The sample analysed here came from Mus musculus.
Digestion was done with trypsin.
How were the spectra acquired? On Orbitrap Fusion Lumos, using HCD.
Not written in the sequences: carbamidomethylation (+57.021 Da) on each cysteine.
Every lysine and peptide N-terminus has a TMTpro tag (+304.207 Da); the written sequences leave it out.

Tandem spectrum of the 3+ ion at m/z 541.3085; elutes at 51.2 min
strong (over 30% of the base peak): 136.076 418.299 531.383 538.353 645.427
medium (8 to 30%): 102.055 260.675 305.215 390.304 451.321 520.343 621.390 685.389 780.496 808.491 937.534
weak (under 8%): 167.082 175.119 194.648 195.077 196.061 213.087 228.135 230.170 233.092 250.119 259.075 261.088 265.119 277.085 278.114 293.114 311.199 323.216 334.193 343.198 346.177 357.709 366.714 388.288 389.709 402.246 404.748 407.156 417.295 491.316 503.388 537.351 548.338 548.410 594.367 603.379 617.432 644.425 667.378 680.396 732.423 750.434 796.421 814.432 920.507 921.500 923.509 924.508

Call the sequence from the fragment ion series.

The 3+ precursor ion, m/z 541.3085, has neutral mass 1620.904 Da.

y ions, from the C-terminus, starting at water plus a proton (19.018):
y1 451.321: +432.303 = K(+304.21)
y2 538.353: +87.032 = S
y3 685.389: +147.036 = M(+15.99)
y4 814.432: +129.043 = E
End of the y ladder to MH+: 807.48 = a gap (residues unknown)

b series, N-terminal end first, starting from the mass of a proton (1.007):
b1 418.299: +417.292 = L/I with the terminal +304.21
b2 531.383: +113.084 = L/I
b3 645.427: +114.044 = N
b4 808.491: +163.064 = Y
b5 937.534: +129.043 = E
The last b ion falls 666.37 short of MH+ minus water, which corresponds to a gap (residues unknown)

LINYEM[Oxidation]SK matches; calculated mass 1620.904 Da. Caveat: nothing in these steps tells L from I.

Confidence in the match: 99%
Labelled peaks:
b3 645.427
Imm-Y 136.076
b1 418.299
y2 538.353
b2 531.383
y1 451.321
y3-64 621.390
b4 808.491
y3 685.389
y2-18^2 260.675
cleaved tag 305.215
b5 937.534
a1 390.304
a4 780.496
y2-18 520.343
Imm-E 102.055
a3 617.432
int EM[Oxidation]-18 259.075
int YE 293.114
y4-64 750.434
y4 814.432
y4-18 796.421
y3-18^2 334.193
int YE-28 265.119
int NY-28 250.119
int EM[Oxidation] 277.085
y3-64^2 311.199
y3^2 343.198
a2 503.388
y3-18 667.378
int IN 228.135
b5-17 920.507
int NY 278.114
int NYE 407.156